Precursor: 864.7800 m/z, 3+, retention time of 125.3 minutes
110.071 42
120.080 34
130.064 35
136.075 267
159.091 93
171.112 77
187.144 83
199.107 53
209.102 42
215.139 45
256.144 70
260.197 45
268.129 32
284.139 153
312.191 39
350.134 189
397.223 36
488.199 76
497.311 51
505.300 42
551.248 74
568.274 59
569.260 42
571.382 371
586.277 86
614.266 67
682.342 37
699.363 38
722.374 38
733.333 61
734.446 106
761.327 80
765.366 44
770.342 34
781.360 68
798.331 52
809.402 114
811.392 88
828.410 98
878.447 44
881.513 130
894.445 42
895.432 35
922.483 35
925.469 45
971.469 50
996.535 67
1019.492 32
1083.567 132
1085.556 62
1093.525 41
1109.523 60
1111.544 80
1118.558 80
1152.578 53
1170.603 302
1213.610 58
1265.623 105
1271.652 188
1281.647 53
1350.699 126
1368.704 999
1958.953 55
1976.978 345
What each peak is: 260.197 [y2]; 187.144 [y3++]; 571.382 [y5]; 734.446 [y6]; 881.513 [y7]; 996.535 [y8]; 1083.567 [y9]; 1170.603 [y10]; 1271.652 [y11]; 1368.704 [y12]; 215.139 [b2]; 586.277 [b6]; 699.363 [b7]; 828.410 [b8]; 925.469 [b9]; 1111.544 [b10]; 1152.578 [y10-H2O]; 1350.699 [y12-H2O]; 568.274 [b6-H2O]; 569.260 [b6-NH3]; 682.342 [b7-NH3]; 811.392 [b8-NH3]; 1093.525 [b10-H2O]; 171.112 [internal PT-CO]; 199.107 [internal PT]; 256.144 [internal PW-CO]; 284.139 [internal PW]; 312.191 [internal IPT]; 350.134 [internal SDF]; 397.223 [internal PWI]; 488.199 [internal PTSSD]; 120.080 [imm(F)]; 136.075 [imm(Y)]; 159.091 [imm(W)]
Top hit: TLNEGAIEPWIPTSSDFYPTLLK (confident)
Modified residues: none | Calculated monoisotopic mass: 2591.3159 Da | Error: +0.9 ppm | Bonds covered: 16 of 22 | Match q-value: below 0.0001 | Protein match: UvrABC system protein A (uvrA, P63382) | Taxon: Staphylococcus aureus | Stretches of unproven order: T1-L2, N3-A6, P19-T20, L22-K23

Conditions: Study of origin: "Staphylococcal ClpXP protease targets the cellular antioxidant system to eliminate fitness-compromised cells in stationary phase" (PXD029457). The sample is from Staphylococcus aureus. Peptides were produced with trypsin as the protease. Analysis was carried out on Orbitrap Fusion Lumos.